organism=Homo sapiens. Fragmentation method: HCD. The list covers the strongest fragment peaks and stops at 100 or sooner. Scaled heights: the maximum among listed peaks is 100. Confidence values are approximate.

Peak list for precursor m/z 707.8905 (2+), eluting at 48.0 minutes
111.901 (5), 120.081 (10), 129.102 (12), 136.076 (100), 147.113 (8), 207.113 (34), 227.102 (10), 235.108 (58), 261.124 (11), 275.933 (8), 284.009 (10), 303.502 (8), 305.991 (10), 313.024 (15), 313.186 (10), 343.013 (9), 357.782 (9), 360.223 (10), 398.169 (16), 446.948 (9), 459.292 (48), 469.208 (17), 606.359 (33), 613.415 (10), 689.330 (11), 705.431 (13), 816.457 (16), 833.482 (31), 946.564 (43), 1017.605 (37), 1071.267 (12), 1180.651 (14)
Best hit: YAYALQVFPSKK
Match confidence: 0.99
Not ruled out: none
Elemental formula: C69H103N15O17 | Monoisotopic mass: 1413.7656 Da | Intensity explained: 77% | Cleavages seen: 8 of 11 | Protein's organism: Homo sapiens | Neutral mass: 1413.766 Da
Peak labels: immonium F = 120.08, y1-H2O = 129.10, immonium Y = 136.08, y1 = 147.11, a2 = 207.11, b2 = 235.11, ALQ internal = 313.19, b3 = 398.17, y4 = 459.29, b4 = 469.21, y5 = 606.36, y6 = 705.43, y7-NH3 = 816.46, y7 = 833.48, y8 = 946.56, y9 = 1017.61, y10 = 1180.65